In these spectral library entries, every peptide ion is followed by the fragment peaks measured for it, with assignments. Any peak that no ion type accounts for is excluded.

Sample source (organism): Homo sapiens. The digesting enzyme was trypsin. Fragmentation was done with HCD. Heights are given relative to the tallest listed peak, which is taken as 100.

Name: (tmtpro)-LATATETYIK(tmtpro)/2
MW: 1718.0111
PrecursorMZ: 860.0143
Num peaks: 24
136.076 11 Imm-Y
305.215 48 intact tag
390.305 34 a1
418.299 76 b1
451.321 100 y1
489.336 53 b2
564.404 42 y2
590.384 42 b3
661.422 34 b4
727.468 33 y3
762.468 23 b5
828.515 31 y4
873.502 9 b6-H2O
891.510 38 b6
957.556 13 y5
974.548 17 b7-H2O
992.558 38 b7
1058.603 20 y6
1127.627 11 a8
1129.643 14 y7
1137.609 19 b8-H2O
1155.620 25 b8
1230.693 17 y8
1301.732 16 y9
Confidence in the match: confident

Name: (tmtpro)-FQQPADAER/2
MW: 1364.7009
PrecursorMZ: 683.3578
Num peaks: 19
112.087 6 Imm-R-NH3
158.092 7 y1-NH3
175.119 55 y1
284.124 16 internal PAD
305.215 12 intact tag
355.161 6 internal PADA
375.198 100 y3
424.288 10 a1
452.283 20 b1
484.203 7 internal PADAE
490.225 7 y4
580.341 22 b2
641.287 13 y6-NH3
658.314 27 y6
680.403 7 a3
708.400 38 b3
897.405 7 y8-NH3
914.429 10 y8
991.516 13 b6
Confidence in the match: confident

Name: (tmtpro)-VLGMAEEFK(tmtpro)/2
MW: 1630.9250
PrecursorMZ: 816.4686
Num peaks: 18
120.081 12 Imm-F
305.215 60 intact tag
376.289 49 a1
404.283 100 b1
451.320 53 y1
517.367 41 b2
574.388 36 b3
598.388 39 y2
705.428 35 b4
727.431 25 y3
776.465 28 b5
856.472 19 y4
905.507 31 b6
927.510 24 y5
1034.550 34 b7
1115.571 30 y7
1181.620 14 b8
1228.656 28 y8
Confidence in the match: confident

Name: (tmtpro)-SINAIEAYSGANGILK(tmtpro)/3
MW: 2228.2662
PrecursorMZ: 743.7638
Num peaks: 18
136.075 55 Imm-Y
172.071 6 internal NG
243.134 6 internal IE
305.215 12 intact tag
392.248 8 b1
451.321 65 y1
505.332 10 b2
564.404 80 y2
619.374 34 b3
662.417 7 a4
677.487 7 y3
690.410 100 b4
734.508 17 y4
775.496 5 a5
803.494 32 b5
848.552 9 y5
932.537 28 b6
1003.574 30 b7
Confidence in the match: confident